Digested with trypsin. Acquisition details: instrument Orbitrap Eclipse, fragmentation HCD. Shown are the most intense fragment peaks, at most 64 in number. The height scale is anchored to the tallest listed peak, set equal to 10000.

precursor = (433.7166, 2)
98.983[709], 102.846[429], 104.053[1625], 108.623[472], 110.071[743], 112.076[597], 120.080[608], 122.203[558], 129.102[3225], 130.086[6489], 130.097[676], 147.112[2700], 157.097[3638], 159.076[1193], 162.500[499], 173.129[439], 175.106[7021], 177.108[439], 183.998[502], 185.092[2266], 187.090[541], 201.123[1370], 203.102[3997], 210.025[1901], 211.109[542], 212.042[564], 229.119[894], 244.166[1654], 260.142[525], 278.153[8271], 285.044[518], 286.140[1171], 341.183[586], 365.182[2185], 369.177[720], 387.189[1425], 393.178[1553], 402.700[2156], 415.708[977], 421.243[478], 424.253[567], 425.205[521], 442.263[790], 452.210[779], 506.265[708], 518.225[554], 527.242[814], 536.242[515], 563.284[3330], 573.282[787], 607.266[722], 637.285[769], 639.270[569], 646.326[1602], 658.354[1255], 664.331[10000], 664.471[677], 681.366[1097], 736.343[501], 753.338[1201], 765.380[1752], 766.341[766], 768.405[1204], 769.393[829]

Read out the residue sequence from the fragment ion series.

The precursor ion at m/z 433.7166 carries charge 2+, so its neutral mass is 865.419 Da.

y ladder as read from the C-terminus, with water plus a proton (19.018) as the base:
y1 147.112: +128.094 = K
y2 278.153: +131.041 = M
y3 393.178: +115.025 = D
y4 506.265: +113.087 = L/I
y5 563.284: +57.019 = G
y6 664.331: +101.047 = T
y7 765.380: +101.049 = T
Last y -> MH+ (whole peptide): 101.05 = T

TTTGLDMK matches; calculated mass 865.422 Da. Note that the steps do not separate L from I.

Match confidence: 99%
Peak identities: 147.112 [y1] | 278.153 [y2] | 393.178 [y3] | 506.265 [y4] | 563.284 [y5] | 664.331 [y6] | 765.380 [y7] | 203.102 [b2] | 129.102 [y1-H2O] | 130.086 [y1-NH3] | 260.142 [y2-H2O] | 646.326 [y6-H2O] | 185.092 [b2-H2O] | 286.140 [b3-H2O] | 175.106 [a2] | 425.205 [precursor-NH3 2+] | 159.076 [int TG] | 201.123 [int LD-CO] | 229.119 [int LD] | 387.189 [int TGLD] | 104.053 [immonium M]